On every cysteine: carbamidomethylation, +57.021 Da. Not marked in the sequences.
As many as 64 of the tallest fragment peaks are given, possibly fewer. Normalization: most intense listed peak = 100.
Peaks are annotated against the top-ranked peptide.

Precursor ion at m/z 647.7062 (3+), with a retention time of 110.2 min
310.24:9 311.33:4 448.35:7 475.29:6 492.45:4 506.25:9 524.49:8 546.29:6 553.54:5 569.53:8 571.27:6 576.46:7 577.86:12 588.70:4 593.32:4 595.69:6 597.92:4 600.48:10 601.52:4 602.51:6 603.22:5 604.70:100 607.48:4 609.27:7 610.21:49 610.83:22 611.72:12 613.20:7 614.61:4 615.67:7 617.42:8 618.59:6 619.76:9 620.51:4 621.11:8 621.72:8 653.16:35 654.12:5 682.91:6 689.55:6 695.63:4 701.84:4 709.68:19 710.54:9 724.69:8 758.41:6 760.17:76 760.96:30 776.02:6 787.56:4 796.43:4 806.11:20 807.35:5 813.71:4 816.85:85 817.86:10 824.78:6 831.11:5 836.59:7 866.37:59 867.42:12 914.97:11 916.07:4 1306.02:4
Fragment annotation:
b3	310.24
y4	448.35
y8^2+	475.29
b5-H2O	506.25
b5	524.49
b10^2+	553.54
y5	576.46
y15^3+	577.86
y10^2+	604.70
y16^3+	610.21
y11^2+	653.16
y6	689.55
y12^2+	709.68
y13^2+	760.17
y14^2+	816.85
y7	836.59
y15^2+	866.37
y16^2+	914.97
Candidates: {"LPVITIPEELFLKSEGR": 0.99}
PTMs: none
Molecular formula: C90H149N21O26
Monoisotopic mass: 1940.0983 Da
Mass error: -0.8 ppm
Matched intensity: 61%
Bond coverage: 12 of 16
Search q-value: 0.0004
From protein: Apolipoprotein B (APOB, A0A8V0XV56)
Position in protein: 1260-1276
Measured neutral mass: 1940.097 Da
Residues the ladder does not order: S14-R17

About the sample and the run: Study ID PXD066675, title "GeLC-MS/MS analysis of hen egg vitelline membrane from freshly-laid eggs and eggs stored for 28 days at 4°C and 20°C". Origin (species): Gallus gallus. Proteins were cut into peptides with trypsin. Source instrument: LTQ Orbitrap Velos. MS2 resolution: low (0.5 m/z tolerance).